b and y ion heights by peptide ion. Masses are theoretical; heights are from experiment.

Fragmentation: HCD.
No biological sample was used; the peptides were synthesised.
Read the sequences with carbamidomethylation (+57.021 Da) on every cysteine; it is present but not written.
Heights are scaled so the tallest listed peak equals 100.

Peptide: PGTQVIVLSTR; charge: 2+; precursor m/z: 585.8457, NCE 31
155.0815|100 (b2)
175.1190|71 (y1)
256.1292|41 (b3)
288.1792|3 (y5++)
384.1878|34 (b4)
476.2827|18 (y4)
483.2562|25 (b5)
575.3511|23 (y5)
596.3402|16 (b6)
688.4352|81 (y6)
695.4086|5 (b7)
787.5036|44 (y7)
895.5247|1 (b9)
915.5622|22 (y8)
996.5724|2 (b10)
1016.6099|11 (y9)
1073.6313|23 (y10)

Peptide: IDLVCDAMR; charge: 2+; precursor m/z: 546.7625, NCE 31
175.1190|21 (y1)
229.1183|44 (b2)
306.1594|4 (y2)
326.6307|3 (y5++)
342.2024|25 (b3)
376.1649|3 (y6++)
377.1966|22 (y3)
432.7069|3 (y7++)
441.2708|3 (b4)
490.2204|2 (y8++)
492.2235|16 (y4)
652.2542|100 (y5)
751.3226|49 (y6)
787.3655|1 (b7)
864.4066|33 (y7)
918.4059|1 (b8)
979.4336|42 (y8)

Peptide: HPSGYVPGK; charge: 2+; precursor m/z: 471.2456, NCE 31
147.1128|28 (y1)
204.1343|17 (y2)
235.1190|64 (b2)
301.1870|100 (y3)
310.6738|1 (y6++)
322.1510|2 (b3)
379.1725|1 (b4)
400.2554|6 (y4)
402.7162|28 (y8++)
542.2358|14 (b5)
620.3402|5 (y6)
641.3042|27 (b6)
707.3723|16 (y7)
795.3784|5 (b8)
804.4250|26 (y8)

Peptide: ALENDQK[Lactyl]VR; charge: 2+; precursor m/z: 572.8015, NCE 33
175.1190|42 (y1)
185.1284|40 (b2)
274.1874|23 (y2)
301.6847|1 (y4++)
314.1711|4 (b3)
359.1981|3 (y5++)
416.2196|2 (y6++)
428.2140|1 (b4)
474.3035|24 (y3)
480.7409|2 (y7++)
537.2829|1 (y8++)
543.2409|1 (b5)
602.3621|34 (y4)
717.3890|31 (y5)
831.4319|78 (y6)
960.4745|100 (y7)
970.4840|3 (b8)
1073.5586|2 (y8)

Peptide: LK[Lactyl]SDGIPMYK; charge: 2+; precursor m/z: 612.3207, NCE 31
147.1128|22 (y1)
287.1476|1 (b5++)
310.1761|21 (y2)
314.2074|33 (b2)
326.1804|2 (y5++)
392.2160|1 (b7++)
401.2395|9 (b3)
441.2166|7 (y3)
538.2694|100 (y4)
539.2679|19 (b9++)
555.7786|11 (y9++)
573.2878|6 (b5)
651.3535|3 (y5)
708.3749|19 (y6)
823.4019|11 (y7)
910.4339|78 (y8)
914.4652|1 (b8)
1110.5499|11 (y9)

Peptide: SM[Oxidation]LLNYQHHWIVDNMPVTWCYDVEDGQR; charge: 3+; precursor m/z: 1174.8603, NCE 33
175.1190|26 (y1)
235.0747|48 (b2)
348.1588|38 (b3)
360.1990|100 (y3)
475.2259|17 (y4)
570.7664|6 (b9++)
604.2686|16 (y5)
663.8060|29 (b10++)
703.3369|48 (y6)
720.3481|24 (b11++)
818.3639|25 (y7)
827.3958|14 (b13++)
884.4172|47 (b14++)
981.4272|43 (y8)
1140.5255|16 (b9)
1439.6888|7 (b11)